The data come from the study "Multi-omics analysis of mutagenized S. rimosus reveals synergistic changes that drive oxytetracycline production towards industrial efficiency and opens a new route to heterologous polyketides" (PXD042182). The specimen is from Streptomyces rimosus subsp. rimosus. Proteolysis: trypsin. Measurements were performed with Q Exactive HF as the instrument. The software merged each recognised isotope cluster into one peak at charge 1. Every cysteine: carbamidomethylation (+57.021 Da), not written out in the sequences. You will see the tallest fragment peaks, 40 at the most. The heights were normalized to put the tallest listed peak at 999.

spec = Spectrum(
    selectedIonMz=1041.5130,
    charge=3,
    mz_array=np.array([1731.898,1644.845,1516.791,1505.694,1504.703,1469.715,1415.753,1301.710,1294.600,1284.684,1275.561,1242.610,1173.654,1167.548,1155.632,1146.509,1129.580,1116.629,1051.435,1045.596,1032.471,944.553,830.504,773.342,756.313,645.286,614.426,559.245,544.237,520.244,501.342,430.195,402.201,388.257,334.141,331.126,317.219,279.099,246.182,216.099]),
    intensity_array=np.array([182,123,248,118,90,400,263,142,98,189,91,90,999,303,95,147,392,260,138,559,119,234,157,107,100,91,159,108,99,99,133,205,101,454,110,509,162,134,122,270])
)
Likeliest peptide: TNDVNTQYDLQVSGATNQGATNTDLIAAVK (prob. 99%)
Chemical formula: C130H212N38O51; Calculated mass: 3121.5164 Da; Cleavages seen: 21 of 29; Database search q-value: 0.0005; From protein: Potassium-transporting ATPase KdpC subunit (kdpC, A0ABY3Z1T3); Stretches of unproven order: T1-N2, Y8-D9, L10-V12, S13-A15, T23-D24, V29-K30
Labelled peaks: 246.182 is y2; 317.219 is y3; 388.257 is y4; 501.342 is y5; 614.426 is y6; 830.504 is y8; 944.553 is y9; 1045.596 is y10; 1116.629 is y11; 1173.654 is y12; 1301.710 is y13; 1415.753 is y14; 1516.791 is y15; 1731.898 is y18; 216.099 is b2; 331.126 is b3; 430.195 is b4; 544.237 is b5; 645.286 is b6; 773.342 is b7; 1051.435 is b9; 1155.632 is y12-H2O; 1284.684 is y13-NH3; 756.313 is b7-NH3; 1146.509 is b10-H2O; 1275.561 is b11-NH3; 402.201 is a4; 279.099 is YD internal; 520.244 is QYDL internal